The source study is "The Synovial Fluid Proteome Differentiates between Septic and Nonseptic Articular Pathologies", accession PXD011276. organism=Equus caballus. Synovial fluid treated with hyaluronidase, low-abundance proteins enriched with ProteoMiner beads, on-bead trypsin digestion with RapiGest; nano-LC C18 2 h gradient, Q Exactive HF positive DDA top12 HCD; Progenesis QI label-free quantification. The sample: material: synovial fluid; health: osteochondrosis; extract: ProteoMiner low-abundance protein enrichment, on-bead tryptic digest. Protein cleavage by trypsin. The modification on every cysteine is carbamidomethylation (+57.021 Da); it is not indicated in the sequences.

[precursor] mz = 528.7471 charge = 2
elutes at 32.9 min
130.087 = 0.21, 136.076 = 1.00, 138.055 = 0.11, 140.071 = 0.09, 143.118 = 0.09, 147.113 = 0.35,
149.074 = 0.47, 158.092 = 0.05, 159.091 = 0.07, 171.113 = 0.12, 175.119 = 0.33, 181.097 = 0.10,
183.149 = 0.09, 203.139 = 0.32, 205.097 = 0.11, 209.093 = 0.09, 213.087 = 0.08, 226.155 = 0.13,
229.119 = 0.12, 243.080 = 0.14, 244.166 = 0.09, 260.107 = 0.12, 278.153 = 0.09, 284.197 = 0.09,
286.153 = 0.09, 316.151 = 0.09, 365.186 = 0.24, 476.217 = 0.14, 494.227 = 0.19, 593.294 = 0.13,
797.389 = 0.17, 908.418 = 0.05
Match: MQGFVESMK [very high]
Elemental formula: C45H73N11O14S2 | Calculated mass: 1055.4780 Da | Mass error: +1.6 ppm | Bonds covered: 6 of 8 | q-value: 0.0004 | Source protein: Thrombospondin-3 (THBS3, A0A5F5PWI9) | Residues: 180-188 | Protein's organism: Equus caballus | Order not fixed by the main ion series: M1-Q2, G3-F4
Annotated peaks:
y(1) 147.113
y(2) 278.153
y(3) 365.186
y(4) 494.227
y(5) 593.294
y(7) 797.389
b(2) 260.107
y(1)-NH3 130.087
y(4)-H2O 476.217
y(8)-NH3 908.418
b(2)-NH3 243.080
int VES 316.151